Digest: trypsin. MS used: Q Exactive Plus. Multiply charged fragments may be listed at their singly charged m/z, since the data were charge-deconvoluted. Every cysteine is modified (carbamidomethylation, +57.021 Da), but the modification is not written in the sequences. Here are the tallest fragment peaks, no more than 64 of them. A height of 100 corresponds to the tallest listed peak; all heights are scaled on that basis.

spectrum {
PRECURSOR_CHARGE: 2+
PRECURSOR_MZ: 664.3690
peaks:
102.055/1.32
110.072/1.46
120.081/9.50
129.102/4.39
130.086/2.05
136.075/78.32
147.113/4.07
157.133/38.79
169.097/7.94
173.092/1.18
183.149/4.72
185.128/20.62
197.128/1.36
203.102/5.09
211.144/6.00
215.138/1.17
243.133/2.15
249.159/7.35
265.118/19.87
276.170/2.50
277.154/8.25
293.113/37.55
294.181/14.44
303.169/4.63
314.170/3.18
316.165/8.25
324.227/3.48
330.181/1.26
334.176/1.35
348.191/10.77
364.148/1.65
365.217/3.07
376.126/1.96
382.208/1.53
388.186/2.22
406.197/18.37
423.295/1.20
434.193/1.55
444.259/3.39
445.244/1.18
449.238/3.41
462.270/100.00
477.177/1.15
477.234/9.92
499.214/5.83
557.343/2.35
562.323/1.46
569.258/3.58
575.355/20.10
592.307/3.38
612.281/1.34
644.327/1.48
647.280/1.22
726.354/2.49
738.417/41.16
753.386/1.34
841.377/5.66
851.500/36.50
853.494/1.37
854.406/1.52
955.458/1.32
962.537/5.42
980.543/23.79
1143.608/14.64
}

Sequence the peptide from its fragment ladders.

The 2+ precursor at m/z 664.3690 corresponds to a neutral mass of 1326.723 Da.

y series | from C-terminus | start H2O + H+ (19.018):
y1 147.113: +128.095 = K
y2 294.181: +147.068 = F
y3 365.217: +71.036 = A
y4 462.270: +97.053 = P
y5 575.355: +113.085 = L/I
y6 738.417: +163.062 = Y
y7 851.500: +113.083 = L/I
y8 980.543: +129.043 = E
y9 1143.608: +163.065 = Y
MH+ exceeds the last y ion by 184.12, corresponding to a gap that could be A + L/I

From a start of one proton (1.007), the b ions read from the N-terminal end:
b2 185.128: +184.121 = a gap that could be A + L/I
b3 348.191: +163.063 = Y
b4 477.234: +129.043 = E
b6 753.386: +276.152 = a gap that could be L/I + Y

These singly charged ions give only part of the sequence: [184.121]YELYLPAFK. Leu and Ile weigh the same, so both are written L.

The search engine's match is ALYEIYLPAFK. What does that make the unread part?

184.121 Da is AL, whose residues add up to 184.121.
Its calculated mass is 1326.722 Da, and the precursor gives 1326.723.

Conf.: high
Ions assigned:
ion	m/z
Imm-E	102.055
Imm-F	120.081
y1-H2O	129.102
y1-NH3	130.086
Imm-Y	136.075
y1	147.113
a2	157.133
int(PA)	169.097
int(LP-CO)	183.149
b2	185.128
int(LP)	211.144
int(EI-CO)	215.138
int(EI)	243.133
int(YE-CO)	265.118
y2-H2O	276.170
y2-NH3	277.154
int(YE)	293.113
y2	294.181
int(PAF)	316.165
b3-H2O	330.181
b3	348.191
y3	365.217
int(LYE-H2O)	388.186
int(LYE)	406.197
y4-H2O	444.259
y4-NH3	445.244
a4	449.238
y4	462.270
b4	477.234
int(YEIY)	569.258
y5	575.355
y6	738.417
b6	753.386
y7	851.500
y8-H2O	962.537
y8	980.543
y9	1143.608